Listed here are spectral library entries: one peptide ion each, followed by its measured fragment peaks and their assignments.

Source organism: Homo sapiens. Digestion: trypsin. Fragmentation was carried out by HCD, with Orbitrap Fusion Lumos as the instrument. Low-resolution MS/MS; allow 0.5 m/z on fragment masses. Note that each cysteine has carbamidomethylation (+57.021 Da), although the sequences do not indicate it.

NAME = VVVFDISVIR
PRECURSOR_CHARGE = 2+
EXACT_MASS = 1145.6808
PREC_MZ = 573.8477
Mass	Height	ion
110.03	17.9
120.08	13.9	Imm-F
129.05	14.1
130.09	10.3
143.11	9.5
147.09	7.7
157.09	8.7	y1-18
171.16	78.8	a2
175.01	10.4	y1
185.04	9.9
187.09	12.7
199.14	89.7	b2
200.18	7.7
201.14	38.3
202.14	12.5
209.12	10.3
212.04	15.7
213.13	8.7
219.08	14.9
227.11	20.6
229.03	21.2
229.98	8.8
231.07	9.4
240.26	8.0
247.06	8.7
258.12	8.7
286.17	14.1
288.26	9.1	y2
298.17	17.4	b3
300.14	8.5
330.13	8.8
331.22	11.5
366.08	23.4
376.20	7.8
387.32	9.1	y3
400.12	10.0
426.26	9.1
437.17	28.1
443.08	7.9
459.27	9.0
461.29	8.5
474.24	12.3	y4
475.20	14.2
502.27	7.8
528.23	8.4
538.24	8.7
546.17	30.9
555.39	9.5
556.28	10.9
587.31	32.6	y5
588.34	7.7	y5 iso1
661.34	8.4
702.38	45.1	y6
703.33	11.0	y6 iso1
736.33	8.1
745.54	12.0
807.41	18.2
815.37	9.8
849.46	53.8	y7
850.44	25.3	y7 iso1
869.45	7.7
920.39	17.2
948.54	100.0	y8
949.51	37.5	y8 iso1
Match probability: 0.99

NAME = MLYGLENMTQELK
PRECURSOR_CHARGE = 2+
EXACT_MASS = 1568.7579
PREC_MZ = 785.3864
Mass	Height	ion
136.05	37.5	Imm-Y
147.13	16.7	y1
158.02	12.2
172.14	11.1
175.12	11.2
183.20	21.9
185.13	17.5
211.15	35.0
212.10	12.4
215.09	11.2
217.17	75.5	a2
227.15	18.0	b2-18
244.12	13.9
245.12	100.0	b2
249.17	11.3
258.08	11.6
260.16	20.0	y2
278.07	19.3
287.14	22.6
310.22	29.7
346.15	13.2
356.16	36.2
366.15	11.6
367.21	12.5
374.15	38.7
384.11	18.2
389.31	14.7	y3
402.07	85.9
409.22	14.5
411.13	12.6
429.22	18.0
486.28	13.1
513.18	15.1
531.15	38.9
540.22	11.2
543.29	24.4
544.27	11.4
556.27	16.2
618.29	15.8	y5
632.10	23.2
655.22	12.2
656.31	27.3
657.32	11.9
679.27	15.2
697.26	31.5
755.44	18.7
768.44	11.9
863.48	16.7	y7
864.41	13.1
902.48	32.9
903.45	20.2
992.55	25.1	y8
993.47	15.5	y8 iso1
1001.55	34.3
1002.63	21.6
1100.64	19.0
1101.64	16.7
1162.59	31.9	y10
1163.49	24.4
1164.54	12.2
1310.81	35.9
1311.76	40.2
1325.65	22.3	y11
1326.63	22.6	y11 iso1
Match probability: 0.99